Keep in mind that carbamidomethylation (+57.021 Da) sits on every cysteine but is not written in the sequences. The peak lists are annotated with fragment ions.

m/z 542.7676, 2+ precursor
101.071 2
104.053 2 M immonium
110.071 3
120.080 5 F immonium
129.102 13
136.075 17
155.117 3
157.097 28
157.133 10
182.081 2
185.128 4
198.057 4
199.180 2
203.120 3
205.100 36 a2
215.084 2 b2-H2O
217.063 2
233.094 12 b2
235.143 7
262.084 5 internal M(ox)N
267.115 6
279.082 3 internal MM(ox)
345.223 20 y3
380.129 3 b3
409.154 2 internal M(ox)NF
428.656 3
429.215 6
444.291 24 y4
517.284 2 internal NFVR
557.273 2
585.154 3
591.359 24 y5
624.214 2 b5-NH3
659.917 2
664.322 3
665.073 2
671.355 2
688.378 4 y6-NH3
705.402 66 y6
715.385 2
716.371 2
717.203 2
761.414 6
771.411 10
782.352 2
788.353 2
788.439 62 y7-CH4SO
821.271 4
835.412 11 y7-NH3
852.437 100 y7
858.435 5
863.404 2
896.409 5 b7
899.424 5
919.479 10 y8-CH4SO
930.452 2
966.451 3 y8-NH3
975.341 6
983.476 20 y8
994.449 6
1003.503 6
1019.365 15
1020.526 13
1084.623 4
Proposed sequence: TMM(ox)NFVRAV (high)
Theoretical neutral mass: 1083.5205 Da
Error: +0.1 ppm
Intensity explained: 66%
Cleavages seen: 7 of 8
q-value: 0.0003
Protein: Integrin alpha-X (ITGAX, P20702)
Position in protein: 169-177
Precursor neutral mass: 1083.521 Da
Order taken from the database: A8-V9

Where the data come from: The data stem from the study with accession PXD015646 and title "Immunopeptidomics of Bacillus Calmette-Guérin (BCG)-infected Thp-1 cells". Experimental condition: organism: Homo sapiens infected with Mycobacterium bovis BCG; strain: THP-1; material: macrophage-like cells (PMA-differentiated); treatment: infection with BCG-GFP; extract: HLA class I-bound peptides (W6/32 immunoprecipitation); fraction: pooled odd HPLC fractions. The peptides went into the measurement without being digested by a protease. Acquired on Orbitrap Fusion Lumos.